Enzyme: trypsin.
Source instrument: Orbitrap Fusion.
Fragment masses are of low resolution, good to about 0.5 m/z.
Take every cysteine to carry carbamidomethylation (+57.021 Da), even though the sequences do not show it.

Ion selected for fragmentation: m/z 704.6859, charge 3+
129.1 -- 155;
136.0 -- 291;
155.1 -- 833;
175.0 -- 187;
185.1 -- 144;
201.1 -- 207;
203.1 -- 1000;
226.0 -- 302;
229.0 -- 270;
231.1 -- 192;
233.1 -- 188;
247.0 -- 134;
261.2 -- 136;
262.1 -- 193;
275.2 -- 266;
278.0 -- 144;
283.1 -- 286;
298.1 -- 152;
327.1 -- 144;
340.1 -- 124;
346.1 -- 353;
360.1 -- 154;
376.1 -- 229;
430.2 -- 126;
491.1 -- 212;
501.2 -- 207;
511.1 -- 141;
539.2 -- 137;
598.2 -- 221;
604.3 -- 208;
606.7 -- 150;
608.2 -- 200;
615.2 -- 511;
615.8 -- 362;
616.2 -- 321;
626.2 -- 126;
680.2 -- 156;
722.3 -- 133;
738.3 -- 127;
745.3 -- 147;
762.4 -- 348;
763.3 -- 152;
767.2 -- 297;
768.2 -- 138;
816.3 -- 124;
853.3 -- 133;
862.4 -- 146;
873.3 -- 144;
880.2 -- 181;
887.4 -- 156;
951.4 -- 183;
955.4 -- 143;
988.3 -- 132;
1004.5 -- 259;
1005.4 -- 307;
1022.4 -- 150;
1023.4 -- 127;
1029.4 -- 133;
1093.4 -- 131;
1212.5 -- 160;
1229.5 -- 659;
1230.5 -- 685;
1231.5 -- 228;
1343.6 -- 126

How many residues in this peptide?
The peptide is 18 residues long.

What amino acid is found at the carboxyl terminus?
Lysine, i.e. K.

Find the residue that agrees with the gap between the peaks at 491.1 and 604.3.
Delta = 113.2; match: leucine or isoleucine (L/I) (residue mass 113.1).

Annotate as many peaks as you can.
y2 +KK 275.2, y4 +TD 491.1, y5 +I 604.3, y7 +GT 762.4, y9 +NQ 1004.5, y11 +PQ 1229.5, y11++ 615.2, y12 +N 1343.6, b2 +VM 231.1, b3 +D 346.1, b15++ 862.4, y1-H2O 129.1, y8-NH3 873.3, y11-NH3 1212.5, a2 203.1, Imm-Y 136.0, y7 M+1 763.3

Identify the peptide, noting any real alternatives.
VMDLFYNPQNQGTITDKK
Est. probability: 99%
Other contenders: none

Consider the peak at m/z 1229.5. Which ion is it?
That peak, m/z 1229.5, is y11: the last 11 residues (PQNQGTITDKK), charge 1+.

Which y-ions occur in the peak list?
y2, y4, y5, y7, y9, y11 and y12.